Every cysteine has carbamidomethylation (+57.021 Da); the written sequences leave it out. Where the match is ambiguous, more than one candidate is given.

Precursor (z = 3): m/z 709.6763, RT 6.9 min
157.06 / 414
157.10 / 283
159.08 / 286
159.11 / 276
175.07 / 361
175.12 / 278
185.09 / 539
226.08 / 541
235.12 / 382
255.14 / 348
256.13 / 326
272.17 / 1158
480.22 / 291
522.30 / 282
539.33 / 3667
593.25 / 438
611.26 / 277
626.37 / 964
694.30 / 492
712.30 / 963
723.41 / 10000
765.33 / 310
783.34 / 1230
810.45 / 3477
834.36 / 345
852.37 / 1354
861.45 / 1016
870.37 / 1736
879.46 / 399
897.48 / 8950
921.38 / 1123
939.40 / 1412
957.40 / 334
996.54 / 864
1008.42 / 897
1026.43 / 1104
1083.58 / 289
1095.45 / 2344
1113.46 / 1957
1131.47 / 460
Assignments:
| m/z | ion |
|---|---|
| 175.12 | y1 |
| 272.17 | y2 |
| 539.33 | y5 |
| 626.37 | y6 |
| 723.41 | y7 |
| 810.45 | y8 |
| 897.48 | y9 |
| 996.54 | y10 |
| 1083.58 | y11 |
| 159.08 | b2 |
| 256.13 | b3 |
| 480.22 | b5 |
| 611.26 | b6 |
| 712.30 | b7 |
| 783.34 | b8 |
| 870.37 | b9 |
| 957.40 | b10 |
| 1131.47 | b12 |
| 255.14 | y2-17 |
| 522.30 | y5-17 |
| 879.46 | y9-18 |
| 593.25 | b6-18 |
| 694.30 | b7-18 |
| 765.33 | b8-18 |
| 852.37 | b9-18 |
| 939.40 | b10-18 |
| 1026.43 | b11-18 |
| 1113.46 | b12-18 |
| 834.36 | b18-18^2 |
| 157.06 | int(SS-18) |
| 157.10 | int(SP-28) |
| 175.07 | int(SS) |
| 185.09 | int(SP) |
| 235.12 | int(PH) |
Proposed sequence: SAPHSMTASSSSVSSPSPGLPR (confidence 0.99)
Calculated monoisotopic mass: 2126.0062 Da; Matched intensity: 88%; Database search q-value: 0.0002; Order not shown by the fragments: S1-A2, H4-S5, P18-L20

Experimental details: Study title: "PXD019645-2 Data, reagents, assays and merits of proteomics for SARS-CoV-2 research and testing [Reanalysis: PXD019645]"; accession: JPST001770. Digestion was done with trypsin. The instrument used was Orbitrap Fusion Lumos.